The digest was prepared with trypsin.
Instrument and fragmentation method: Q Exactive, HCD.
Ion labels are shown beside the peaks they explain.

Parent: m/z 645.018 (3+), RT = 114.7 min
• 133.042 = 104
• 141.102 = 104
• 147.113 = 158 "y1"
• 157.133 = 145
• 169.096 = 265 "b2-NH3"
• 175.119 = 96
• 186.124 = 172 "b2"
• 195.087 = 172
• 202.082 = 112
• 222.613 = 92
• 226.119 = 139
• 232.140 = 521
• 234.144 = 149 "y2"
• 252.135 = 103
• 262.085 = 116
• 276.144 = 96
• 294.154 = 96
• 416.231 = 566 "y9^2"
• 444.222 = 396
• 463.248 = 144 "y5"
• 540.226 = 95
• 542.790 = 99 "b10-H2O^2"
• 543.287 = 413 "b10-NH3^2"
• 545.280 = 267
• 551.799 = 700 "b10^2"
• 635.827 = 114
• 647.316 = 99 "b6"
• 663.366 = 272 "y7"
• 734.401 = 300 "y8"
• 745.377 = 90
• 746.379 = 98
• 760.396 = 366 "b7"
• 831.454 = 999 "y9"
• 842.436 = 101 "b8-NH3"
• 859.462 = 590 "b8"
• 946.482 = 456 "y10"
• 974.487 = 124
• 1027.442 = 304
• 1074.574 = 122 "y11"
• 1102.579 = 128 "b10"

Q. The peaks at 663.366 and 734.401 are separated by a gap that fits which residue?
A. The step is 71.035; alanine (A) has residue mass 71.037 and matches it.

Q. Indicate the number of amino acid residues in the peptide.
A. The peptide has 19 residues.

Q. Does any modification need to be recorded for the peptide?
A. The answer is no.

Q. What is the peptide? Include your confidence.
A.
  KGEQFGIVKDPATVSAASK (prob. 0.99)

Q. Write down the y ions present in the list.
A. y1, y2, y5, y7, y8, y9, y10 and y11.

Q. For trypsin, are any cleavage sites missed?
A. 2 found, after K1 and K9.

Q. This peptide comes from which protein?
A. Arginase (TRIADDRAFT_52723, B3RJY7, Trichoplax adhaerens), residues 90 to 108.

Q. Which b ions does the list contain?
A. b2, b6, b7, b8 and b10.